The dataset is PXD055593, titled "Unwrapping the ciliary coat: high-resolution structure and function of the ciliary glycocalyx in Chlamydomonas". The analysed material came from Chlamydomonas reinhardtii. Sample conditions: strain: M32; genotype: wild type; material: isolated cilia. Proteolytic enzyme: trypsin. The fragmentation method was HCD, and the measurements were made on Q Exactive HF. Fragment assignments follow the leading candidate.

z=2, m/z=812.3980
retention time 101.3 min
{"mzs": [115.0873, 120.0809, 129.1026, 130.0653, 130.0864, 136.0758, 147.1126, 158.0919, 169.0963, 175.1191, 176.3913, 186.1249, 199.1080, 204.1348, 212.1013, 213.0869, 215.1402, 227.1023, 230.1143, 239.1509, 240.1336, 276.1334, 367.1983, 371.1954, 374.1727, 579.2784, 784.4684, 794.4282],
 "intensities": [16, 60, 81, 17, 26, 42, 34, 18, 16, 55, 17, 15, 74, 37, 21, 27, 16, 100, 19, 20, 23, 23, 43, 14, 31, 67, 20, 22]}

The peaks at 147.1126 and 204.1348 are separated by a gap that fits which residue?
A difference of 57.0222 is observed; it matches glycine (G), residue mass 57.0215.

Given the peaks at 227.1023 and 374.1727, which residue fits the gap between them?
Observed difference: 147.0704. Matching residue: phenylalanine (F). Residue mass: 147.0684.

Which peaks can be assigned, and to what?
{"120.0809": "imm(F)", "129.1026": "y1-H2O", "130.0864": "y1-NH3", "136.0758": "imm(Y)", "147.1126": "y1", "186.1249": "y2-H2O", "199.1080": "a2", "204.1348": "y2", "212.1013": "int(TQ-H2O)", "213.0869": "int(PD)", "227.1023": "b2", "230.1143": "int(TQ)", "276.1334": "int(FQ)", "367.1983": "y3", "374.1727": "b3", "579.2784": "y5"}

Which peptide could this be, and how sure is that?
1. PEFQWTQKPDYGK (confidence 99%)